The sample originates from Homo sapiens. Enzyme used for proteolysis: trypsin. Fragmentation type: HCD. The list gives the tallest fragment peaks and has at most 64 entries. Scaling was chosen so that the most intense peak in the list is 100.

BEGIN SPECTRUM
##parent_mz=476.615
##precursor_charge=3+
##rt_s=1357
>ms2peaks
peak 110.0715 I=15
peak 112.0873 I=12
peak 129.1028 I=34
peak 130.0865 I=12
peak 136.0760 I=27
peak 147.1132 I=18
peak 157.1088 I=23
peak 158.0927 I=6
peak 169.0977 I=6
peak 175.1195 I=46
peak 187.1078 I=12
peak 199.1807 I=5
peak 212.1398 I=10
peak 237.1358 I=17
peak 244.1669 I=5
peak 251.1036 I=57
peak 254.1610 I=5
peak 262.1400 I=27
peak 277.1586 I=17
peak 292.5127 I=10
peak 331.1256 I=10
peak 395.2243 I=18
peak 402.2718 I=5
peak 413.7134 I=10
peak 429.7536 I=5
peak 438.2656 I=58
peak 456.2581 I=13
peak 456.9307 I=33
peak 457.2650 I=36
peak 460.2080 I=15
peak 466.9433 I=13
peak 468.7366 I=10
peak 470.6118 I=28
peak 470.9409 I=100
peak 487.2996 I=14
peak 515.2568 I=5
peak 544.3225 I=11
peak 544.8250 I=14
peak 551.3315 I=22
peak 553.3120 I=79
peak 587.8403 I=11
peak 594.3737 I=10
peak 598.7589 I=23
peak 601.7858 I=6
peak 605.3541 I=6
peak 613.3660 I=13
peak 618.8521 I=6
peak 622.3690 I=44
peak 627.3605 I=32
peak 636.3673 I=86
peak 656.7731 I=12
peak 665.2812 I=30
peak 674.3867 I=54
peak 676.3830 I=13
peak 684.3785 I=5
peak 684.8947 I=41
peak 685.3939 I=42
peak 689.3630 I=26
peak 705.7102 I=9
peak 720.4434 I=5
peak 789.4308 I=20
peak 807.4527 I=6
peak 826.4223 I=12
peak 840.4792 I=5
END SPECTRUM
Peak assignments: 470.9409 [precursor-NH3^3+], 636.3673 [y12^2+], 553.3120 [y5], 438.2656 [b8^2+], 175.1195 [y1], 622.3690 [b6], 627.3605 [b12^2+], 470.6118 [precursor-H2O^3+], 157.1088 [y1-H2O], 551.3315 [b5], 395.2243 [y7-NH3^2+], 237.1358 [b2-NH3], 277.1586 [y5^2+], 544.8250 [y10^2+ iso1], 456.2581 [y4], 112.0873 [Imm-R-NH3], 587.8403 [y11^2+], 544.3225 [y10^2+], 594.3737 [a6], 618.8521 [b12-NH3^2+], 158.0927 [y1-NH3], 169.0977 [internal-AP], 254.1610 [b2], 429.7536 [b8-NH3^2+]
Best match: RPSPLAPRPPPSR, probability 99%
PTMs: none; Formula: C63H106N22O16; Calculated mass: 1426.8157 Da; Bonds covered: 8 of 12; Species: Homo sapiens; Measured neutral mass: 1426.823 Da; Stretches of unproven order: P4-L5, P7-R8, P10-S12